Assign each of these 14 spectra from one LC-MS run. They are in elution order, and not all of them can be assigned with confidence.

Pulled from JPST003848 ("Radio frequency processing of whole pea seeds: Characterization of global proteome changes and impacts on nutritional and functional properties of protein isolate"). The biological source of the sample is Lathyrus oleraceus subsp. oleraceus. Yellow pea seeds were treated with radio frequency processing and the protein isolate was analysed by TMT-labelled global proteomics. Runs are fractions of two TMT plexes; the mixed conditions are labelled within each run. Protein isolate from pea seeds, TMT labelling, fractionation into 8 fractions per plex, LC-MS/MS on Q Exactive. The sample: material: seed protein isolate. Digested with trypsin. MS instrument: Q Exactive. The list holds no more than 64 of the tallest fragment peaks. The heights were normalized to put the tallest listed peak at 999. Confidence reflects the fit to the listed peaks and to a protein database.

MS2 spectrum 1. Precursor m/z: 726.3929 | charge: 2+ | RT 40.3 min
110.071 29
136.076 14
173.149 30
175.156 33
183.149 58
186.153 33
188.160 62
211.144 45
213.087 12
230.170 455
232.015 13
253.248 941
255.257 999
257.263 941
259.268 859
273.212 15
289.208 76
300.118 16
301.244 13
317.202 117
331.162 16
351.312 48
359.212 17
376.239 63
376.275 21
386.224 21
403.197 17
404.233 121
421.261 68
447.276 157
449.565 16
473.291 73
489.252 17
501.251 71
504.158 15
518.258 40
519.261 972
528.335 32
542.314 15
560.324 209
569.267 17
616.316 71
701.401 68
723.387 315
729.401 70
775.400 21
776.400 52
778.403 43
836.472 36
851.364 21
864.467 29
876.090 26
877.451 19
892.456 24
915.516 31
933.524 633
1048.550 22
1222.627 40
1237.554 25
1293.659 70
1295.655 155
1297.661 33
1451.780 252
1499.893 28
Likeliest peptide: (tmt)-SSDPIYSN(-nh3)K(tmt) (leaning, 75%)
Assignments: 376.275 (y1), 473.291 (y2), 560.324 (y3), 723.387 (y4), 836.472 (y5), 933.524 (y6), 1048.550 (y7), 317.202 (b1), 404.233 (b2), 519.261 (b3), 616.316 (b4), 729.401 (b5), 892.456 (b6), 542.314 (y3-H2O), 915.516 (y6-H2O), 386.224 (b2-H2O), 501.251 (b3-H2O), 289.208 (a1), 376.239 (a2), 701.401 (a5), 864.467 (a6), 1451.780 (precursor), 300.118 (int. SDP), 136.076 (imm(Y)), 230.170 (intact tag)

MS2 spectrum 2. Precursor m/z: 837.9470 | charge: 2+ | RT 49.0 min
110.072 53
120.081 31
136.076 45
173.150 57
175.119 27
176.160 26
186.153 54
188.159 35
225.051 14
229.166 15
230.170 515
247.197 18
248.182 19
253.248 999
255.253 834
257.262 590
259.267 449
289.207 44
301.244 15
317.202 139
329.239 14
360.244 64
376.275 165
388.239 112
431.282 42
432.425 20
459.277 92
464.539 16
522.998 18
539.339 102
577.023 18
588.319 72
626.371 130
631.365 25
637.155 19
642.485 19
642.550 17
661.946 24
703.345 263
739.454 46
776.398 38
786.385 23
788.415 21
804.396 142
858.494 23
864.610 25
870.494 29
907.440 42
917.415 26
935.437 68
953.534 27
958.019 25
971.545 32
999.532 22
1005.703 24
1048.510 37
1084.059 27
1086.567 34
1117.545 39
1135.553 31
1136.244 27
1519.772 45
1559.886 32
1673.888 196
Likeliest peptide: (tmt)-SAAEDTMLSYK(tmt) picked at isotope +1 (confident, 99%)
Assignments: 376.275 (y1), 539.339 (y2), 626.371 (y3), 739.454 (y4), 870.494 (y5), 971.545 (y6), 1086.567 (y7), 317.202 (b1), 388.239 (b2), 459.277 (b3), 588.319 (b4), 703.345 (b5), 804.396 (b6), 935.437 (b7), 1048.510 (b8), 1135.553 (b9), 953.534 (y6-H2O), 786.385 (b6-H2O), 917.415 (b7-H2O), 1117.545 (b9-H2O), 289.207 (a1), 360.244 (a2), 431.282 (a3), 776.398 (a6), 907.440 (a7), 1673.888 (precursor), 136.076 (imm(Y)), 230.170 (intact tag)

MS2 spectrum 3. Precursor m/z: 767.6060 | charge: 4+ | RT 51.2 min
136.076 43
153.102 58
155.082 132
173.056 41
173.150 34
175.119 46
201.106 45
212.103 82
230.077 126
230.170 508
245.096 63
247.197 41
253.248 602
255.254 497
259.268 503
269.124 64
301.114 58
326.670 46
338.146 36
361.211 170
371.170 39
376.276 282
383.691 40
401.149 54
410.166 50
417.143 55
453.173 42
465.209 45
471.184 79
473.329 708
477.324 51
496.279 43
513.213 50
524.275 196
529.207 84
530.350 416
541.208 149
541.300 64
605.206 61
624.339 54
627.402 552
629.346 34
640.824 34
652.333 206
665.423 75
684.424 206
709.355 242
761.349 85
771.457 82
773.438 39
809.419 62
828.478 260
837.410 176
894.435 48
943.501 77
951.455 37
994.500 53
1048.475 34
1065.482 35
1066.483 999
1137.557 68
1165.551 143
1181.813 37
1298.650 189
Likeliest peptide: (tmt)-MYQGGAGGDVPM(ox)GDGMPGGGSN(deam)GSGPGPK(tmt) (doubtful, 35%); or (tmt)-MYQGGAGGDVPMGDGM(ox)PGGGSN(deam)GSGPGPK(tmt) (doubtful, 35%); or (tmt)-MYQGGAGGDVPMGDGMP(ox)GGGSN(deam)GSGPGPK(tmt) (doubtful, 15%); or (tmt)-MYQGGAGGDVP(ox)MGDGMPGGGSN(deam)GSGPGPK(tmt) (doubtful, 10%)
The doubt is over which residue is modified.
Assignments for the first candidate: 376.276 (y1), 473.329 (y2), 530.350 (y3), 627.402 (y4), 684.424 (y5), 771.457 (y6), 828.478 (y7), 943.501 (y8), 1298.650 (y13), 361.211 (b1), 524.275 (b2), 652.333 (b3), 709.355 (b4), 837.410 (b6), 894.435 (b7), 951.455 (b8), 1066.483 (b9), 1165.551 (b10), 640.824 (y13-H2O(2+)), 1048.475 (b9-H2O), 496.279 (a2), 624.339 (a3), 809.419 (a6), 1137.557 (a10), 155.082 (int. PG), 173.056 (int. GD), 212.103 (int. PGG), 230.077 (int. GGD), 245.096 (int. PM(ox)), 269.124 (int. PGGG), 301.114 (int. AGGD), 401.149 (int. DGMP), 417.143 (int. PM(ox)GD), 471.184 (int. PGGGSN(deam)), 605.206 (int. PM(ox)GDGM), 136.076 (imm(Y)), 230.170 (intact tag)

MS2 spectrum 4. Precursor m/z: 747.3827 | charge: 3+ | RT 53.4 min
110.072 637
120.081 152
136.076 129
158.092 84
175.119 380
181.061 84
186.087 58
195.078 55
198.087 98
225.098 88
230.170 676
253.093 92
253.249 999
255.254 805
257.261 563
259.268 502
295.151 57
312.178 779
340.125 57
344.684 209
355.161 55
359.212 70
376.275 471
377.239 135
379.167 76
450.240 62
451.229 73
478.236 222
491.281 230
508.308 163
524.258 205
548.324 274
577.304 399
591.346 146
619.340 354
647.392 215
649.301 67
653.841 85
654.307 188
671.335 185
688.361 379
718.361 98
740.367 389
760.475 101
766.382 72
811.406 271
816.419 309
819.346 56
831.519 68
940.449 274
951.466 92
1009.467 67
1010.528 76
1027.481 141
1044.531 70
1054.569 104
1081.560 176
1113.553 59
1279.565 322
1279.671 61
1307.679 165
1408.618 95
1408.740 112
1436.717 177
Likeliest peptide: [+229.1629]-C[+45.9877]VVYAESHDQALVGDK[+229.1629] picked at isotope +2 (fairly confident, 90%)
Assignments: 376.275 (y1), 548.324 (y3), 647.392 (y4), 760.475 (y5), 831.519 (y6), 379.167 (b1), 478.236 (b2), 577.304 (b3), 740.367 (b4), 811.406 (b5), 940.449 (b6), 1027.481 (b7), 1279.565 (b9), 1009.467 (b7-H2O), 450.240 (a2), 340.125 (int. SHD), 110.072 (imm(H)), 136.076 (imm(Y)), 230.170 (intact tag)

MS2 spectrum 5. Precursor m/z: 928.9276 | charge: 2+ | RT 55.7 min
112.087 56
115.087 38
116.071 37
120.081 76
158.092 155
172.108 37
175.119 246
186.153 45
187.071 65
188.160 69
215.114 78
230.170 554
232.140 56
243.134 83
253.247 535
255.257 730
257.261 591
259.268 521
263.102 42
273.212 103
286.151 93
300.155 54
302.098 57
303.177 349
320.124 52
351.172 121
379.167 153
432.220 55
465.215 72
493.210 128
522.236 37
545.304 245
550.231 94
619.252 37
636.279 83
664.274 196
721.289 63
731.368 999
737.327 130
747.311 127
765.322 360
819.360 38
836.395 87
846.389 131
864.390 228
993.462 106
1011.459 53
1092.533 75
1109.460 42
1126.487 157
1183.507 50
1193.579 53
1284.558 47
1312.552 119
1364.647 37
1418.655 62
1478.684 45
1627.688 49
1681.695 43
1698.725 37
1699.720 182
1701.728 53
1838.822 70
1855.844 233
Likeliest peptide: [+229.1629]-C[+45.9877]NGNTVFDGELEAGR (fairly confident, 90%)
Assignments: 175.119 (y1), 232.140 (y2), 303.177 (y3), 432.220 (y4), 545.304 (y5), 731.368 (y7), 846.389 (y8), 993.462 (y9), 1092.533 (y10), 1193.579 (y11), 1364.647 (y13), 1478.684 (y14), 379.167 (b1), 493.210 (b2), 550.231 (b3), 664.274 (b4), 765.322 (b5), 864.390 (b6), 1011.459 (b7), 1126.487 (b8), 1183.507 (b9), 1312.552 (b10), 158.092 (y1-NH3), 215.114 (y2-NH3), 286.151 (y3-NH3), 747.311 (b5-H2O), 1109.460 (b8-NH3), 351.172 (a1), 465.215 (a2), 522.236 (a3), 636.279 (a4), 737.327 (a5), 836.395 (a6), 1284.558 (a10), 187.071 (int. GE), 243.134 (int. EL), 263.102 (int. FD), 300.155 (int. GEL), 302.098 (int. DGE), 320.124 (int. FDG), 112.087 (imm(R-NH3)), 120.081 (imm(F)), 230.170 (intact tag)

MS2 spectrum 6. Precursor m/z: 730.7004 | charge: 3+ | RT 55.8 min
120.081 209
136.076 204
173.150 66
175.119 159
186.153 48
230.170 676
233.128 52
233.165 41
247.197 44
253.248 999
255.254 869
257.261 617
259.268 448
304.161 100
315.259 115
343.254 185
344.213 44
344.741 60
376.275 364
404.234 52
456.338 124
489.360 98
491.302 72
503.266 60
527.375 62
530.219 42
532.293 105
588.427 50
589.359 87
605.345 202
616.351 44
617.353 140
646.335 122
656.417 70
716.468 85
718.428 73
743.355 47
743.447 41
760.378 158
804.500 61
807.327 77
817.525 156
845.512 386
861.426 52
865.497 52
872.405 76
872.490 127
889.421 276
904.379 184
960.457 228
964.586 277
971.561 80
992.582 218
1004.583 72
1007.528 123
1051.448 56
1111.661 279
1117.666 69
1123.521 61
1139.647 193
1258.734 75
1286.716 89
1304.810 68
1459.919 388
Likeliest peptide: (tmt)-K(tmt)EEFFFPYD(-h2o)NEER (fairly confident, 85%)
Assignments: 175.119 (y1), 304.161 (y2), 807.327 (y6), 904.379 (y7), 1051.448 (y8), 716.468 (b2), 845.512 (b3), 992.582 (b4), 1139.647 (b5), 1286.716 (b6), 530.219 (y4-NH3), 817.525 (a3), 964.586 (a4), 1111.661 (a5), 120.081 (imm(F)), 136.076 (imm(Y)), 230.170 (intact tag)

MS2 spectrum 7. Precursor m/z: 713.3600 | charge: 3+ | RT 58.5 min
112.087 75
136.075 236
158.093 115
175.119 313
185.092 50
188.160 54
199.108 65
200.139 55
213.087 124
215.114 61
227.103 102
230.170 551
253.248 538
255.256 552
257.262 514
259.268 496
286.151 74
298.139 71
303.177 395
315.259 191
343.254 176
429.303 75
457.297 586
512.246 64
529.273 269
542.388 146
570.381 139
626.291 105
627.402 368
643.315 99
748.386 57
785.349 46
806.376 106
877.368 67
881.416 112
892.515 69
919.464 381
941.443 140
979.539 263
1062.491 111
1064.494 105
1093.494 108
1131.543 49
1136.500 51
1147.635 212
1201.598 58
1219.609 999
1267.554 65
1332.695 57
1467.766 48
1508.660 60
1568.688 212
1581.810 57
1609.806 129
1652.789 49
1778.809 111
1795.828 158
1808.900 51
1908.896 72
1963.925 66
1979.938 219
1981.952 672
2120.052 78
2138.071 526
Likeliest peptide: (tmt)-LNIGPSSSPDIYNPEAGR + a sodium ion in place of a proton (+21.982 Da) (site open) (fairly confident, 90%)
Assignments: 175.119 (y1), 303.177 (y3), 529.273 (y5), 643.315 (y6), 806.376 (y7), 919.464 (y8), 1568.688 (y15), 1795.828 (y17), 343.254 (b1), 457.297 (b2), 570.381 (b3), 627.402 (b4), 1219.609 (b10), 1332.695 (b11), 1609.806 (b13), 158.093 (y1-NH3), 215.114 (y2-NH3), 286.151 (y3-NH3), 512.246 (y5-NH3), 626.291 (y6-NH3), 1136.500 (y10-NH3), 1778.809 (y17-NH3), 1201.598 (b10-H2O), 315.259 (a1), 429.303 (a2), 542.388 (a3), 1581.810 (a13), 2138.071 (precursor), 185.092 (int. PS), 199.108 (int. PE-CO), 227.103 (int. PE), 298.139 (int. PEA), 112.087 (imm(R-NH3)), 136.075 (imm(Y)), 230.170 (intact tag)

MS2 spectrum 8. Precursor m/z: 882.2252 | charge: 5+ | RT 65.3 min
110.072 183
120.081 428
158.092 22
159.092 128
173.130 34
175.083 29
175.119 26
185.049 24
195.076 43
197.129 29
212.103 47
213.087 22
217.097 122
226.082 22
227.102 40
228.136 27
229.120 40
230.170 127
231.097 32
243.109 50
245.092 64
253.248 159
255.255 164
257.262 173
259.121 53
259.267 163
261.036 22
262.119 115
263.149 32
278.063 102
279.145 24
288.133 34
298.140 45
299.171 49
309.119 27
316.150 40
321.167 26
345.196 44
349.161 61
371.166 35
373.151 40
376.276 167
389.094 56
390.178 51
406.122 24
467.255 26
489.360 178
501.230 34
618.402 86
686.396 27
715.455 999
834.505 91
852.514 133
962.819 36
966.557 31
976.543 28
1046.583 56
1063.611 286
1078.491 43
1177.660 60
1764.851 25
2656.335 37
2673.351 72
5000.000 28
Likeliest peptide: FNQC[+45.9877]QLDSINALEPDHRVESEAGLTETWNPNHPELK[+229.1629] (fairly confident, 90%)
Assignments: 376.276 (y1), 489.360 (y2), 618.402 (y3), 715.455 (y4), 852.514 (y5), 966.557 (y6), 1063.611 (y7), 1177.660 (y8), 2673.351 (y21), 262.119 (b2), 390.178 (b3), 834.505 (y5-H2O), 1046.583 (y7-NH3), 2656.335 (y21-NH3), 245.092 (b2-NH3), 373.151 (b3-NH3), 212.103 (int. NP), 213.087 (int. PD), 227.102 (int. EP), 228.136 (int. IN), 229.120 (int. LD), 231.097 (int. TE), 243.109 (int. NQ), 278.063 (int. QC[+45.9877]), 288.133 (int. TW), 298.140 (int. LDS-H2O), 299.171 (int. INA), 316.150 (int. LDS), 349.161 (int. PNH), 406.122 (int. QC[+45.9877]Q), 110.072 (imm(H)), 120.081 (imm(F)), 159.092 (imm(W)), 230.170 (intact tag)

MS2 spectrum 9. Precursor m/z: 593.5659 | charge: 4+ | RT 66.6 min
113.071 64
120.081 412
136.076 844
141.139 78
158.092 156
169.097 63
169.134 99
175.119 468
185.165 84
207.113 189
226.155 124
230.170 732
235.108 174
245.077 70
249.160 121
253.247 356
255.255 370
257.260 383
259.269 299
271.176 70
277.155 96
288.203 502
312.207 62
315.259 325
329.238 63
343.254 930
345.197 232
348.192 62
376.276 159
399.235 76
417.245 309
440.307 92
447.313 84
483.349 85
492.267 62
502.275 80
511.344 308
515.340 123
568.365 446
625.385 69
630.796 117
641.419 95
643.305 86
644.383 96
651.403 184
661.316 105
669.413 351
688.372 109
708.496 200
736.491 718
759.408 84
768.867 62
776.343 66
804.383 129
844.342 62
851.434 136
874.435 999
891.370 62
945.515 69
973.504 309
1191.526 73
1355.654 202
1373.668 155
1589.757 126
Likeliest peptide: (tmt)-LPAGT(-h2o)IAYLVNRDDEDELR (tentative, 40%)
Assignments: 175.119 (y1), 288.203 (y2), 417.245 (y3), 661.316 (y5), 776.343 (y6), 891.370 (y7), 630.796 (y10(2+)), 1373.668 (y11), 768.867 (y12(2+)), 804.383 (y13(2+)), 343.254 (b1), 440.307 (b2), 511.344 (b3), 568.365 (b4), 651.403 (b5), 158.092 (y1-NH3), 271.176 (y2-NH3), 399.235 (y3-H2O), 643.305 (y5-H2O), 1355.654 (y11-H2O), 1589.757 (y13-H2O), 315.259 (a1), 483.349 (a3), 169.097 (int. PA), 207.113 (int. AY-CO), 235.108 (int. AY), 245.077 (int. DE), 249.160 (int. YL-CO), 277.155 (int. YL), 348.192 (int. IAY), 136.076 (imm(Y)), 230.170 (intact tag)

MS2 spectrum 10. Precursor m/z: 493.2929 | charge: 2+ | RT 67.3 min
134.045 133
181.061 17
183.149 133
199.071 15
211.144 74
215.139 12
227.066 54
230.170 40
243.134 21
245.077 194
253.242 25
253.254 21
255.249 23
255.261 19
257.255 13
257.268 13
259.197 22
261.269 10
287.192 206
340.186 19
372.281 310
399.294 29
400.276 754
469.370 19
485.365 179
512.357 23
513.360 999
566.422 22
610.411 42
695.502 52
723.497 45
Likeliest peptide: (tmt)-GIIPLEN(deam) (confident, 99%)
Assignments: 134.045 (y1), 287.192 (b1), 400.276 (b2), 513.360 (b3), 610.411 (b4), 723.497 (b5), 245.077 (y2-H2O), 259.197 (a1), 372.281 (a2), 485.365 (a3), 695.502 (a5), 183.149 (int. IP-CO), 211.144 (int. IP), 215.139 (int. LE-CO), 243.134 (int. LE), 340.186 (int. PLE), 230.170 (intact tag)

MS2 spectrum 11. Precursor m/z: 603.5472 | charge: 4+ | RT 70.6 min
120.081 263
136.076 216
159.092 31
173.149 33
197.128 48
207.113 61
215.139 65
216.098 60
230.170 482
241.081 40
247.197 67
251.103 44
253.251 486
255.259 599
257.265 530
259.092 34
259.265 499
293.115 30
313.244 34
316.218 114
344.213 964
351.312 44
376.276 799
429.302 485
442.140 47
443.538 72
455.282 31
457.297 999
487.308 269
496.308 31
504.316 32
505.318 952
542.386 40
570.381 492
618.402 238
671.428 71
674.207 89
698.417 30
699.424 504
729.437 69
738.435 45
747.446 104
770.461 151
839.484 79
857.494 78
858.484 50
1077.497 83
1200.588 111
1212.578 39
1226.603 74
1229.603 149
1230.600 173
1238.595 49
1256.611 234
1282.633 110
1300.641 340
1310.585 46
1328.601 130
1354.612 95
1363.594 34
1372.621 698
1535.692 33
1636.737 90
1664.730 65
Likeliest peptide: (tmt)-NILEASFNTDYEEIEK(tmt) with a calcium ion in place of two protons (+37.947 Da) (unlocalised) (fairly confident, 90%)
Assignments: 376.276 (y1), 505.318 (y2), 618.402 (y3), 747.446 (y4), 344.213 (b1), 457.297 (b2), 570.381 (b3), 699.424 (b4), 770.461 (b5), 857.494 (b6), 1372.621 (b10), 1535.692 (b11), 1664.730 (b12), 487.308 (y2-H2O), 729.437 (y4-H2O), 858.484 (y5-H2O), 839.484 (b6-H2O), 1354.612 (b10-H2O), 316.218 (a1), 429.302 (a2), 542.386 (a3), 671.428 (a4), 1636.737 (a12), 216.098 (int. NT), 241.081 (int. EE-H2O), 259.092 (int. EE), 293.115 (int. YE), 120.081 (imm(F)), 136.076 (imm(Y)), 230.170 (intact tag)

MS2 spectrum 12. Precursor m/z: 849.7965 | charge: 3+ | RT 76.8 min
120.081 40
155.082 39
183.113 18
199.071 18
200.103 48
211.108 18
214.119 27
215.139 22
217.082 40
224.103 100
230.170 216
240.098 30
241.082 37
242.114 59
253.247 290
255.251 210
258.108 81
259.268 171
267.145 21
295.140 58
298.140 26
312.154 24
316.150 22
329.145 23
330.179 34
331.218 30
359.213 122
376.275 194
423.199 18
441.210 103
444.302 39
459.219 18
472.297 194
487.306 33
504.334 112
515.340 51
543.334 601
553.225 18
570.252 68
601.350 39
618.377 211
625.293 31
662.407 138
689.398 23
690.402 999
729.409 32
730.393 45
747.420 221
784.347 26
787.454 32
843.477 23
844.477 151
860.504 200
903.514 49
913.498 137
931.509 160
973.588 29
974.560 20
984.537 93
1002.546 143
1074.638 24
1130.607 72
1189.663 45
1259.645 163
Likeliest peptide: (tmt)-ELAFPGSAQEVDTILENQK(tmt) (leaning, 75%)
Assignments: 376.275 (y1), 504.334 (y2), 618.377 (y3), 747.420 (y4), 860.504 (y5), 973.588 (y6), 1074.638 (y7), 1189.663 (y8), 359.213 (b1), 472.297 (b2), 543.334 (b3), 690.402 (b4), 787.454 (b5), 844.477 (b6), 931.509 (b7), 1002.546 (b8), 1130.607 (b9), 1259.645 (b10), 601.350 (y3-NH3), 729.409 (y4-H2O), 730.393 (y4-NH3), 843.477 (y5-NH3), 913.498 (b7-H2O), 984.537 (b8-H2O), 331.218 (a1), 444.302 (a2), 515.340 (a3), 662.407 (a4), 903.514 (a7), 155.082 (int. PG), 199.071 (int. DT-H2O), 200.103 (int. AQ), 215.139 (int. TI), 217.082 (int. DT), 224.103 (int. PGS-H2O), 240.098 (int. QE-H2O), 242.114 (int. PGS), 258.108 (int. QE), 298.140 (int. VDT-H2O), 316.150 (int. VDT), 329.145 (int. AQE), 441.210 (int. PGSAQ), 570.252 (int. PGSAQE), 120.081 (imm(F)), 230.170 (intact tag)

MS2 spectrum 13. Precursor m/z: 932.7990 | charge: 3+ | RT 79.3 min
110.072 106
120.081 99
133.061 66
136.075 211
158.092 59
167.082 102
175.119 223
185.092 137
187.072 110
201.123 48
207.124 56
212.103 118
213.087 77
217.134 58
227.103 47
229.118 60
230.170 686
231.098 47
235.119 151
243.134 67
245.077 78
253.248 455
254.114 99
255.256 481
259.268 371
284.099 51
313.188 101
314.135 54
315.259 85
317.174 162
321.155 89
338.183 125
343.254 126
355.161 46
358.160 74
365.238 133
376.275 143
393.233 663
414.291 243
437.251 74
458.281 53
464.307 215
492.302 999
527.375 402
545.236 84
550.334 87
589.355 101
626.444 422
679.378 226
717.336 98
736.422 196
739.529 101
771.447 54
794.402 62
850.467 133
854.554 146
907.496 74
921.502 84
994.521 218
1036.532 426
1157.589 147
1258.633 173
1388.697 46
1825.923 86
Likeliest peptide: (tmt)-YVPFNADPSSTETYSLDEIVYR picked at isotope +1 (confident, 99%)
Assignments: 175.119 (y1), 338.183 (y2), 437.251 (y3), 550.334 (y4), 679.378 (y5), 794.402 (y6), 907.496 (y7), 994.521 (y8), 1157.589 (y9), 1258.633 (y10), 393.233 (b1), 492.302 (b2), 589.355 (b3), 736.422 (b4), 850.467 (b5), 921.502 (b6), 1036.532 (b7), 158.092 (y1-NH3), 321.155 (y2-NH3), 365.238 (a1), 464.307 (a2), 167.082 (int. PS-H2O), 185.092 (int. PS), 187.072 (int. AD), 201.123 (int. SL), 213.087 (int. DP), 229.118 (int. LD), 231.098 (int. TE), 243.134 (int. EI), 245.077 (int. DE), 358.160 (int. LDE), 545.236 (int. PFNAD), 120.081 (imm(F)), 136.075 (imm(Y)), 230.170 (intact tag)

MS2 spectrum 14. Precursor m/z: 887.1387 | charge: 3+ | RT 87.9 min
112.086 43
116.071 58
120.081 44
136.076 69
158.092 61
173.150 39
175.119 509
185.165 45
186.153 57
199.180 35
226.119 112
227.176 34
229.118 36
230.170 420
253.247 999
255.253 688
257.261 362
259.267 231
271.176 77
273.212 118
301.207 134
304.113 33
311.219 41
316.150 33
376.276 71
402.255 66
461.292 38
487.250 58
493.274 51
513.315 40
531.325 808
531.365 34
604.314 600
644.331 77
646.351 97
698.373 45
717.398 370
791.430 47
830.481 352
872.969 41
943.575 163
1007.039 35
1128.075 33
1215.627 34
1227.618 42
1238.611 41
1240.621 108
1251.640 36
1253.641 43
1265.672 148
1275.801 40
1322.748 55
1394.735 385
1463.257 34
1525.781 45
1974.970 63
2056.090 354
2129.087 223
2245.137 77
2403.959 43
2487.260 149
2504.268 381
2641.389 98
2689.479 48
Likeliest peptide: (tmt)-ATSDLLLVQSDLYTLEDGSVIR + a sodium ion in place of a proton (+21.982 Da) (site open) (tentative, 40%)
Assignments: 175.119 (y1), 531.325 (y5), 646.351 (y6), 1265.672 (y11), 2056.090 (y18), 301.207 (b1), 402.255 (b2), 604.314 (b4), 717.398 (b5), 830.481 (b6), 943.575 (b7), 1394.735 (b11), 2129.087 (b17), 158.092 (y1-NH3), 271.176 (y2-NH3), 513.315 (y5-H2O), 273.212 (a1), 461.292 (a3), 199.180 (int. LL-CO), 227.176 (int. LL), 229.118 (int. DL), 304.113 (int. TSD), 316.150 (int. SDL), 112.086 (imm(R-NH3)), 136.076 (imm(Y)), 230.170 (intact tag)